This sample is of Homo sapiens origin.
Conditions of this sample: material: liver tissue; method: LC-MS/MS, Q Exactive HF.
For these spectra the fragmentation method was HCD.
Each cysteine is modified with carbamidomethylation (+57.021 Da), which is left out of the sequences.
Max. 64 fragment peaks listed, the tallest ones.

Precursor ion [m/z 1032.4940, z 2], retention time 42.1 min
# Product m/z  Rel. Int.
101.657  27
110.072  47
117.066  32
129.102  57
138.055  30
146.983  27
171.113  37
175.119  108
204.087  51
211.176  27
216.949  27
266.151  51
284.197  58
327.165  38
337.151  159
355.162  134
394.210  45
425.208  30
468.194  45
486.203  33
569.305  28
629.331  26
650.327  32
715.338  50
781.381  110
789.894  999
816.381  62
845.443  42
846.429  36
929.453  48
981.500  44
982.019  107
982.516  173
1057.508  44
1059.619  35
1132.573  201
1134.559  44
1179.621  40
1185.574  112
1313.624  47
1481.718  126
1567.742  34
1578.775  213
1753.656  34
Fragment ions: 110.072 -> imm. H | 175.119 -> y1 | 266.151 -> internal-PPA | 327.165 -> a4 | 337.151 -> b4-H2O | 355.162 -> b4 | 394.210 -> internal-PPAQ | 425.208 -> y3-H2O | 468.194 -> b5-H2O | 486.203 -> b5 | 650.327 -> internal-PPAQQQ | 715.338 -> y6 | 781.381 -> y14-NH3++ | 789.894 -> y14++ | 816.381 -> y7 | 929.453 -> y8 | 1057.508 -> y9 | 1185.574 -> y10 | 1313.624 -> y11 | 1481.718 -> y13 | 1578.775 -> y14
Top hit: [Gln->pyro-Glu]-QVGSMPPAQQQITSGQMHR, 0.99
Modifications: cyclisation to pyroglutamate on the N-terminus | Calculated monoisotopic mass: 2062.9677 Da | Precursor error: +2.8 ppm | Intensity explained: 68% | Cleavages seen: 10 of 18 | From protein: Talin-1 (TLN1, Q9Y490) | Stretches of unproven order: Q1-S4, P7-A8, S14-H18